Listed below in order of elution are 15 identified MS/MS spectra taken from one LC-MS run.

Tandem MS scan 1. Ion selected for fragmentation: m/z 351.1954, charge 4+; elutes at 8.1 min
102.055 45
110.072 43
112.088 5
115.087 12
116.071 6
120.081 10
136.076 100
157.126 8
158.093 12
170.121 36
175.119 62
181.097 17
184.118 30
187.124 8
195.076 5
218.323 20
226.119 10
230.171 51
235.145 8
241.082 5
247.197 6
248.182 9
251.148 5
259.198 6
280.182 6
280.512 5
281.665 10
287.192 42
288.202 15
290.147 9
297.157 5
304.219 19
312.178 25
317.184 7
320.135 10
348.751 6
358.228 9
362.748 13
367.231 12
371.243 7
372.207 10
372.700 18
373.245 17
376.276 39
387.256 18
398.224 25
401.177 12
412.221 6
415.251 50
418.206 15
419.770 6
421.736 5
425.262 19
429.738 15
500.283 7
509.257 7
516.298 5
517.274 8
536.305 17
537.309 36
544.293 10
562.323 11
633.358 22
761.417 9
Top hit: [TMT6plex]-GQEPQAHIHR (99%)
Annotation:
  102.055 imm(E)
  110.072 imm(H)
  112.088 imm(R-NH3)
  158.093 y1-NH3
  175.119 y1
  230.171 whole tag
  259.198 a1
  281.665 y4++
  287.192 b1
  297.157 int PQA
  312.178 y2
  317.184 y5++
  372.700 y6-NH3++
  387.256 a2
  398.224 b2-NH3
  415.251 b2
  425.262 y3
  429.738 y7++
  516.298 a3
  544.293 b3
  562.323 y4
  633.358 y5
  761.417 y6

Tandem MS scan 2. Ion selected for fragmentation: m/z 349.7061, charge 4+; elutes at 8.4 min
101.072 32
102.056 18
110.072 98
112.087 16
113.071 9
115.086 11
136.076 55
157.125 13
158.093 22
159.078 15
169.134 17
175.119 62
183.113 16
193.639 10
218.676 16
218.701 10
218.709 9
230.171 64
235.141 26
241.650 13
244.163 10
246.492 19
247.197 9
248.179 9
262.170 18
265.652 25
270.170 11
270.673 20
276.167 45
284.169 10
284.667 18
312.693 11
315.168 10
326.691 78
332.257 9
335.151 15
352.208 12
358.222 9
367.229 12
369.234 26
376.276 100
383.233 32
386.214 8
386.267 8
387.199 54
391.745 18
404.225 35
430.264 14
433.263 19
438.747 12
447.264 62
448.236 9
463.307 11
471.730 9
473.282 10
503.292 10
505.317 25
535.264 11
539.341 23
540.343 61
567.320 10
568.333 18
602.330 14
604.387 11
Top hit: [TMT6plex]-RHEIQVQTR (99%)
Annotation:
  101.072 imm(Q)
  102.056 imm(E)
  110.072 imm(H)
  112.087 imm(R-NH3)
  158.093 y1-NH3
  175.119 y1
  193.639 b1++
  230.171 whole tag
  262.170 b2++
  276.167 y2
  326.691 b3++
  383.233 b4++
  386.214 y3-H2O
  386.267 b1
  387.199 y3-NH3
  404.225 y3
  438.747 b5-NH3++
  447.264 b5++
  503.292 y4
  505.317 b2-H2O

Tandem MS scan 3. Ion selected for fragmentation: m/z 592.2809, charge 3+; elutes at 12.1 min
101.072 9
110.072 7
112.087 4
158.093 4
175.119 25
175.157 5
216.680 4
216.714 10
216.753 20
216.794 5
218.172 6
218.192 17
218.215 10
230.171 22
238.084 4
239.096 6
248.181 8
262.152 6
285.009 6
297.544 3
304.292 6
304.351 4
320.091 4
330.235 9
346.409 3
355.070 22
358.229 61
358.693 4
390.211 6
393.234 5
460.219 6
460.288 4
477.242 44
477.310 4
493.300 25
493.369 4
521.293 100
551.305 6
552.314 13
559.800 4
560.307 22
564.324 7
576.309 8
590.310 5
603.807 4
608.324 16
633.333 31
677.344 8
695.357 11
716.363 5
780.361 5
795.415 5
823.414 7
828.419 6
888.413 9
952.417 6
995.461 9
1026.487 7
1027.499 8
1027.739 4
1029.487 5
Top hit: [TMT6plex]-YQSSQGDM[Oxidation]GVSQSR (99%)
Annotation:
  101.072 imm(Q)
  112.087 imm(R-NH3)
  158.093 y1-NH3
  175.119 y1
  230.171 whole tag
  262.152 y2
  320.091 int GDM[Oxidation]
  390.211 y3
  393.234 b1
  460.219 y4-NH3
  477.242 y4
  493.300 a2
  521.293 b2
  576.309 y5
  590.310 b3-H2O
  608.324 b3
  633.333 y6
  677.344 b4-H2O
  695.357 b4
  780.361 y7
  823.414 b5
  888.413 y9-CH4SO
  952.417 y9
  995.461 b7

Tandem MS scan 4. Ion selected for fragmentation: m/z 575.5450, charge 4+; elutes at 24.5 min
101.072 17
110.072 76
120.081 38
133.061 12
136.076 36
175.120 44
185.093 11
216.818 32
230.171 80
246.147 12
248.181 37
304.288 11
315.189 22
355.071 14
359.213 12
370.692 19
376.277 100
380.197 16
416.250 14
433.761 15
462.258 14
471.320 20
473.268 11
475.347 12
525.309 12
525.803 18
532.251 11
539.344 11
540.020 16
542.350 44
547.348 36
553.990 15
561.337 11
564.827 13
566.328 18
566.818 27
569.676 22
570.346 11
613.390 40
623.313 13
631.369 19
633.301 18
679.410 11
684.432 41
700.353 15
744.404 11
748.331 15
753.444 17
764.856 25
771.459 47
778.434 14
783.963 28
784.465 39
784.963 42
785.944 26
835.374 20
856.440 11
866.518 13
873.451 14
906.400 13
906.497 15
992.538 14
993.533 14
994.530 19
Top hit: [TMT6plex]-IQAAASPPANATAASDTNAGDR (90%)
Annotation:
  101.072 imm(Q)
  175.120 y1
  230.171 whole tag
  380.197 int PPAN
  471.320 b2
  532.251 y5
  542.350 b3
  613.390 b4
  633.301 y6
  684.432 b5
  748.331 y7
  753.444 b6-H2O
  764.856 y16++
  771.459 b6
  835.374 y18-NH3++
  906.400 y9

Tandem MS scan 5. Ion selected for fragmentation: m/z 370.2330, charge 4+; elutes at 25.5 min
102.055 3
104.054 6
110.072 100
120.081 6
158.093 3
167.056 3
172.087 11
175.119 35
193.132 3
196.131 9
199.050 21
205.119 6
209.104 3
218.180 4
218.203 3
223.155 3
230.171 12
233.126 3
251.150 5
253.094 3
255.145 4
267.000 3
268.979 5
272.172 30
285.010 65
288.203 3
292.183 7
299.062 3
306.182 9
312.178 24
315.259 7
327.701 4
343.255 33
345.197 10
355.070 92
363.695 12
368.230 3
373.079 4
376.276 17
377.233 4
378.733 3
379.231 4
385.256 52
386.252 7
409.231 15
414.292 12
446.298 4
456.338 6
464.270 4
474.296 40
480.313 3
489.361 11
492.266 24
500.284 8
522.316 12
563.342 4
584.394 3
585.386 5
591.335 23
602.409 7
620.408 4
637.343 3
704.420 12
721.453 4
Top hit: [TMT6plex]-LAVAHHMIK[TMT6plex] (99%)
Annotation:
  104.054 imm(M)
  110.072 imm(H)
  230.171 whole tag
  315.259 a1
  343.255 b1
  376.276 y1
  379.231 y4++
  414.292 b2
  489.361 y2
  584.394 b4
  620.408 y3
  721.453 b5

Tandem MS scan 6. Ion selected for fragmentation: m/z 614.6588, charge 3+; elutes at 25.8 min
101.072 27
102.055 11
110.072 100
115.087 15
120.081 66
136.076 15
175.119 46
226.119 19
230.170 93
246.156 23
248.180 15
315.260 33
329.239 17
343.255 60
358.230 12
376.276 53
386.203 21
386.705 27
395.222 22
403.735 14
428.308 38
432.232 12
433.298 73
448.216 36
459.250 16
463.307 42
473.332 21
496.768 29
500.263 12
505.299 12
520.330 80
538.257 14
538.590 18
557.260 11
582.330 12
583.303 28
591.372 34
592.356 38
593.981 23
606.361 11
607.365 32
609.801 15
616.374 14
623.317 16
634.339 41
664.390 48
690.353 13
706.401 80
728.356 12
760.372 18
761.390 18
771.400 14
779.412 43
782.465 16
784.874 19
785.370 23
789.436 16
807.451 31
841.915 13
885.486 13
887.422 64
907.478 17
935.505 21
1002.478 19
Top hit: [TMT6plex]-VVYDTQGADGSSGK[TMT6plex] (99%)
Annotation:
  101.072 imm(Q)
  136.076 imm(Y)
  230.170 whole tag
  329.239 b1
  376.276 y1
  428.308 b2
  433.298 y2
  520.330 y3
  591.372 b3
  607.365 y4
  664.390 y5
  706.401 b4
  779.412 y6
  789.436 b5-H2O
  807.451 b5
  907.478 y8
  935.505 b6

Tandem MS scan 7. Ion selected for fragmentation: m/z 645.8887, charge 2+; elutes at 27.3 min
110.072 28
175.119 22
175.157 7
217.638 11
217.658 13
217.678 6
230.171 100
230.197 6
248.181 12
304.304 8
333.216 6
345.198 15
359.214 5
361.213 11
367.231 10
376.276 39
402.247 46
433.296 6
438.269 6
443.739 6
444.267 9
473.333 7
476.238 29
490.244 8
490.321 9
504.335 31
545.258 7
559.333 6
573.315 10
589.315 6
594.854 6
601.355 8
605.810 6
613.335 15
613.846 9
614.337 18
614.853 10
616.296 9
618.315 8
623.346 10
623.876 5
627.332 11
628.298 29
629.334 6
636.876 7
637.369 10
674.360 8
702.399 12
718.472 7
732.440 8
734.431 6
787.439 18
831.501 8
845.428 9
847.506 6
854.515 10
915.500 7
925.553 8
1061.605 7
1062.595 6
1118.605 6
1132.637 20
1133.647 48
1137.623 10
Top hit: [TMT6plex]-DVETLQK[TMT6plex] (99%)
Annotation:
  230.171 whole tag
  345.198 b1
  376.276 y1
  444.267 b2
  504.335 y2
  573.315 b3
  636.876 prec-H2O++
  637.369 prec-NH3++
  674.360 b4
  718.472 y4
  787.439 b5
  847.506 y5
  915.500 b6

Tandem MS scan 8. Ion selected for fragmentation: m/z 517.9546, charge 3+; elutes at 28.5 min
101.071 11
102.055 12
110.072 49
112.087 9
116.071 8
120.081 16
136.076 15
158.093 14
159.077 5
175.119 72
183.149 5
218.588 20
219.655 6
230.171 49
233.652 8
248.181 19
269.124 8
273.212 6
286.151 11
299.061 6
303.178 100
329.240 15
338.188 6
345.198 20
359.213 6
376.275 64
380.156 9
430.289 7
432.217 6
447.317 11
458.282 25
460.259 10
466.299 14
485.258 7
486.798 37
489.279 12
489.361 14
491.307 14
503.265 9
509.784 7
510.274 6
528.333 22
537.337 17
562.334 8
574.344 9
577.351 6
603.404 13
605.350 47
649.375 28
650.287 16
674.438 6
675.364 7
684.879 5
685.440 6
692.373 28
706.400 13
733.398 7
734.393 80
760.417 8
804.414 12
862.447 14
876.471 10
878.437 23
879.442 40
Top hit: [TMT6plex]-ANLM[Oxidation]EVSADK[TMT6plex] (90%)
Annotation:
  102.055 imm(E)
  230.171 whole tag
  273.212 a1
  376.275 y1
  491.307 y2
  528.333 b3
  562.334 y3
  649.375 y4
  675.364 b4
  804.414 b5

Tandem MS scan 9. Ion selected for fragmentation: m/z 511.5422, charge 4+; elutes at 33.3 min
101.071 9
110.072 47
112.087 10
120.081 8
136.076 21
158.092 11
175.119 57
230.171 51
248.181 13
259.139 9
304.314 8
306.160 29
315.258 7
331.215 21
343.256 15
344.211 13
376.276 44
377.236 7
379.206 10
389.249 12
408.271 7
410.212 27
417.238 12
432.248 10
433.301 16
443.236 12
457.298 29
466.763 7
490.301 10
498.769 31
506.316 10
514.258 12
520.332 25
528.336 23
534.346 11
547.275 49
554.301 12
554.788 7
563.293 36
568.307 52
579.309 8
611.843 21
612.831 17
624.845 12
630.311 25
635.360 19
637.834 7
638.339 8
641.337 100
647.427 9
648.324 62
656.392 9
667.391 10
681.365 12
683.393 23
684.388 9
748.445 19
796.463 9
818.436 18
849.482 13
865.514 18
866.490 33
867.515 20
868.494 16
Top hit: [TMT6plex]-NLAQLNDIHQQYK[TMT6plex] (99%)
Annotation:
  101.071 imm(Q)
  110.072 imm(H)
  136.076 imm(Y)
  230.171 whole tag
  344.211 b1
  376.276 y1
  379.206 int IHQ
  457.298 b2
  466.763 y5++
  528.336 b3
  624.845 b9++
  637.834 y8++
  638.339 y8++ M+1
  656.392 b4
  667.391 y3
  865.514 b6-H2O
  866.490 b6-NH3

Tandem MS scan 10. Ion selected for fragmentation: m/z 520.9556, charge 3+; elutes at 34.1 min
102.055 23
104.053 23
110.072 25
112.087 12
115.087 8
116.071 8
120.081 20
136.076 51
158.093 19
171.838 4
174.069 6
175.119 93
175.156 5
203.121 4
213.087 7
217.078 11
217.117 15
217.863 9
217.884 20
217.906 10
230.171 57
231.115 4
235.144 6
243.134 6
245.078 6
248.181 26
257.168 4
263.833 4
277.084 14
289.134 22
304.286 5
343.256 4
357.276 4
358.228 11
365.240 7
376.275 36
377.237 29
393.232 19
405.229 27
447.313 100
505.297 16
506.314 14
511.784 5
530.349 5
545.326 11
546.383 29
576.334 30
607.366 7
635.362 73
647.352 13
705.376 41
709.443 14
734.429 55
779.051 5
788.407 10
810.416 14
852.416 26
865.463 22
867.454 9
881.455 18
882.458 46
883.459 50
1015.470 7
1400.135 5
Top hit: [TMT6plex]-QFAEM[Oxidation]YVAK[TMT6plex] (99%)
Annotation:
  102.055 imm(E)
  104.053 imm(M)
  120.081 imm(F)
  136.076 imm(Y)
  230.171 whole tag
  358.228 b1
  376.275 y1
  447.313 y2
  505.297 b2
  546.383 y3
  576.334 b3
  705.376 b4
  709.443 y4
  852.416 b5
  1015.470 b6

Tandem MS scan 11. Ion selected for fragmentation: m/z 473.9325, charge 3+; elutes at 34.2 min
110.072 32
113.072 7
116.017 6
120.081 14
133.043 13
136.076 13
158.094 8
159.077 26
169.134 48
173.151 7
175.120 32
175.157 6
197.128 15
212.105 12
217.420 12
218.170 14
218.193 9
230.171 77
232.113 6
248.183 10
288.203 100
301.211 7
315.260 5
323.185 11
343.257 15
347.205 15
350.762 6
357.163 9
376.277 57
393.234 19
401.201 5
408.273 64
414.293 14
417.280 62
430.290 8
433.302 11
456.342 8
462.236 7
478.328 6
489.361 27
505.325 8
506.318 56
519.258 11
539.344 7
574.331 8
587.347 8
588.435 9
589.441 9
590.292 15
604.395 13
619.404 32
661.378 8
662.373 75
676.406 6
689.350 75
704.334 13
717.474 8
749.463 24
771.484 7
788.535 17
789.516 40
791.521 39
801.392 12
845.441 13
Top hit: [TMT6plex]-YLIPNAGDATR (99%)
Annotation:
  136.076 imm(Y)
  158.094 y1-NH3
  175.120 y1
  230.171 whole tag
  347.205 y3
  393.234 b1
  401.201 y8++
  462.236 y4
  478.328 a2
  506.318 b2
  519.258 y5
  590.292 y6
  619.404 b3
  704.334 y7
  801.392 y8

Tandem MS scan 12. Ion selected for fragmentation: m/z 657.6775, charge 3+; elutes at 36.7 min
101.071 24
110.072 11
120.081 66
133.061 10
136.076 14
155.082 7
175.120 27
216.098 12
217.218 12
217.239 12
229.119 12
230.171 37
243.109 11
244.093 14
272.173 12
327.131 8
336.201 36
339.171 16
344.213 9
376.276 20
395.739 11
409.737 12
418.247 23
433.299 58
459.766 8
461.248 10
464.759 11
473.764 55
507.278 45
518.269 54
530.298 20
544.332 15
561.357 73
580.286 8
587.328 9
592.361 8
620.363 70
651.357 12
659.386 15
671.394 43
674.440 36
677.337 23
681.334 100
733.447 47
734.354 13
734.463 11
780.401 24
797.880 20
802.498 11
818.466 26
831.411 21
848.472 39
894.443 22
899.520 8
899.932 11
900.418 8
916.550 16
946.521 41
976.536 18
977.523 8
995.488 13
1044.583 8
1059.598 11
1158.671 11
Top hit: [TMT6plex]-NYILDQTNVYGSAQR (99%)
Annotation:
  101.071 imm(Q)
  136.076 imm(Y)
  175.120 y1
  216.098 int GSA
  230.171 whole tag
  344.213 b1
  461.248 y4
  507.278 b2
  518.269 y5
  592.361 a3
  620.363 b3
  681.334 y6
  733.447 b4
  780.401 y7
  848.472 b5
  894.443 y8
  976.536 b6
  995.488 y9

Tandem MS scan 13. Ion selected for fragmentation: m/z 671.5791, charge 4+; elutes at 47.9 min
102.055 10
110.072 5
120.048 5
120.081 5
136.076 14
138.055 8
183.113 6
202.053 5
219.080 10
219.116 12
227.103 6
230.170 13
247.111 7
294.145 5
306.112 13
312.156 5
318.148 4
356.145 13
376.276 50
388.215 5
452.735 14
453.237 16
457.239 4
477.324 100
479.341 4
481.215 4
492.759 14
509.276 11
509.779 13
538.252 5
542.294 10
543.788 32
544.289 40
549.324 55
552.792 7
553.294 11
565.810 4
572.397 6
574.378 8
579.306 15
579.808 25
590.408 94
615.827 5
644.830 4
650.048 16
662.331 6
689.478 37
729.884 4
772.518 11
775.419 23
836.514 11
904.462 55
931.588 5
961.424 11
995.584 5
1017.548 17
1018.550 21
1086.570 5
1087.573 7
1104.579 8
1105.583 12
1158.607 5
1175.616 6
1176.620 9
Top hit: [TMT6plex]-DNFHGLAVFLDTYPNDETTER (90%)
Annotation:
  102.055 imm(E)
  110.072 imm(H)
  120.081 imm(F)
  136.076 imm(Y)
  230.170 whole tag
  457.239 b6++
  481.215 y8++
  492.759 b7++
  542.294 b8++
  615.827 b9++
  729.884 b11++
  961.424 y8

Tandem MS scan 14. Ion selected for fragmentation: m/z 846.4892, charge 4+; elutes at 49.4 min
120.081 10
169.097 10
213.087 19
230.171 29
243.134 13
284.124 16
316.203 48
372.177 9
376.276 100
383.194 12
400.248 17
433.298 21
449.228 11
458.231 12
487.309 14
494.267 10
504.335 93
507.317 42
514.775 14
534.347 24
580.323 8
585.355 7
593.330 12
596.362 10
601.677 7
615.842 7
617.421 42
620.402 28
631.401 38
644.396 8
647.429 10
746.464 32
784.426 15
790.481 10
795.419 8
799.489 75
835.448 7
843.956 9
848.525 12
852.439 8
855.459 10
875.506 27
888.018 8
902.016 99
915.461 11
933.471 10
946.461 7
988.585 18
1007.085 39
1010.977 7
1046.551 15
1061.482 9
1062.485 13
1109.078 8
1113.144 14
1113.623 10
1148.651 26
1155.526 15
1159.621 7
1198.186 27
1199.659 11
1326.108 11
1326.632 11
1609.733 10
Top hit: [TMT6plex]-QVQC[Carbamidomethyl]TSLLASQK[TMT6plex]PLPDAVLEELQK[TMT6plex] (99%)
Annotation:
  213.087 int PD
  230.171 whole tag
  243.134 int LE
  284.124 int PDA
  372.177 int LEE
  376.276 y1
  383.194 int PDAV
  487.309 y2-NH3
  504.335 y2
  585.355 b3
  593.330 int PLPDAV
  617.421 y3
  644.396 int ASQK[TMT6plex]
  746.464 y4
  875.506 y5
  902.016 b12++
  915.461 b6-H2O
  933.471 b6
  988.585 y6
  1007.085 b14++
  1046.551 b7
  1148.651 b17++
  1198.186 b18++

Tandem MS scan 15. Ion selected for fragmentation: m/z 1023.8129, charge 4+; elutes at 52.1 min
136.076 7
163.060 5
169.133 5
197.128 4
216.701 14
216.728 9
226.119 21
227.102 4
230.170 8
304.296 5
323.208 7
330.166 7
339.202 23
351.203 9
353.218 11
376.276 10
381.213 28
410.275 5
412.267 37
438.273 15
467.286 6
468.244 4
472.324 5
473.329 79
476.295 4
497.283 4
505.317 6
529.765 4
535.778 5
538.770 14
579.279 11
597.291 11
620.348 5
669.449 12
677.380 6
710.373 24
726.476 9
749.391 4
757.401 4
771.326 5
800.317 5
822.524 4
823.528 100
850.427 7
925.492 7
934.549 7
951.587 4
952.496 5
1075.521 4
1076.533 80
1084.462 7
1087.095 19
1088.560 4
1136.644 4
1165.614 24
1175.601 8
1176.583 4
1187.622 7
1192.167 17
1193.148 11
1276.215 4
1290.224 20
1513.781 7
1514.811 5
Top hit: [TMT6plex]-AASAFFTYVSLNQEGK[TMT6plex]PLPVPQLVPETEDEK[TMT6plex] (90%)
Annotation:
  136.076 imm(Y)
  230.170 whole tag
  339.202 int PQL
  376.276 y1
  438.273 int VPQL
  505.317 y2
  529.765 y7-H2O++
  538.770 y7++
  620.348 y3
  677.380 b5
  749.391 y4
  757.401 y11++
  850.427 y5
  925.492 b7
  1076.533 y7
  1087.095 b16++
  1088.560 b8
  1175.601 y8
  1187.622 b9
  1192.167 b18++
  1290.224 b20++
  1513.781 y11

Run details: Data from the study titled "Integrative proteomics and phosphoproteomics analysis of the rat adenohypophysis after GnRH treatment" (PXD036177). The sample was sourced from Rattus norvegicus. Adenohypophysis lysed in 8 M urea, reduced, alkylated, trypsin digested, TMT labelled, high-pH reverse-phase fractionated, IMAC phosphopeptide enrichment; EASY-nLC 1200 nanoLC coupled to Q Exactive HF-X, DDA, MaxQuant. Recorded for this sample: material: adenohypophysis; multiplexed conditions: negative control and GnRH (gonadorelin) treated. The peptides result from digestion with trypsin. Spectra were acquired by HCD fragmentation.